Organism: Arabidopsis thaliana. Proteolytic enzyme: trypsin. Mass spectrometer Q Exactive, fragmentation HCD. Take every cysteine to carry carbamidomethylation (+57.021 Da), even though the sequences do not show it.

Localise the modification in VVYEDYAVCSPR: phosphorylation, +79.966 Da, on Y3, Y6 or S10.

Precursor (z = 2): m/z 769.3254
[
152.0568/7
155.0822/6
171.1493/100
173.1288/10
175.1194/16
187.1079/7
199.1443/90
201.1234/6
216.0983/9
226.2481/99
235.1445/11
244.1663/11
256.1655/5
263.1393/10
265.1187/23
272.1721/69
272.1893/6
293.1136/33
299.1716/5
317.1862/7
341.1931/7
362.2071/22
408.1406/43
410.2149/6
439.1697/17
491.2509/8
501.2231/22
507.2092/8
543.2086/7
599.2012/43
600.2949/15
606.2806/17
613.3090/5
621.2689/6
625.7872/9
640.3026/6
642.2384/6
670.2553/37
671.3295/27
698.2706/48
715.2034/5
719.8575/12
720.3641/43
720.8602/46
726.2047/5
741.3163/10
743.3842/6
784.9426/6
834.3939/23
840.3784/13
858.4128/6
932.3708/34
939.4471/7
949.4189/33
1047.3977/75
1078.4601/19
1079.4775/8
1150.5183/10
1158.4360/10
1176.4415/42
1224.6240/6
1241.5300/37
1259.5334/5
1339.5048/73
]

What is seen for y3 at 439.1697, y4 at 599.2012 and y5 at 698.2706 fits S10 and does not fit Y6. On the basis of y4 at 599.2012, y5 at 698.2706 and y8 at 1047.3977, the site that fits is S10, not Y3. With the modification at S10, the peptide reads VVYEDYAVCS(+79.97)PR.

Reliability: 0.99
Labelled peaks:
a2	171.15
b2	199.14
y8	1047.40
y10	1339.50
y2	272.17
y5	698.27
YED internal	408.14
y4	599.20
y9	1176.44
y10^2+	670.26
y10-H3PO4	1241.53
y7	932.37
YE internal	293.11
y8-H3PO4	949.42
y6-H3PO4	671.33
y7-H3PO4	834.39
YE-CO internal	265.12
y4-H3PO4	501.22
b3	362.21
y9-H3PO4	1078.46
b5	606.28
y3	439.17
y1	175.12
y5-H3PO4	600.29
b7	840.38
VY-CO internal	235.14
VY internal	263.14
y9-H2O	1158.44
b4	491.25
VYED internal	507.21
y3-H3PO4	341.19
b8	939.45
y10-H3PO4^2+	621.27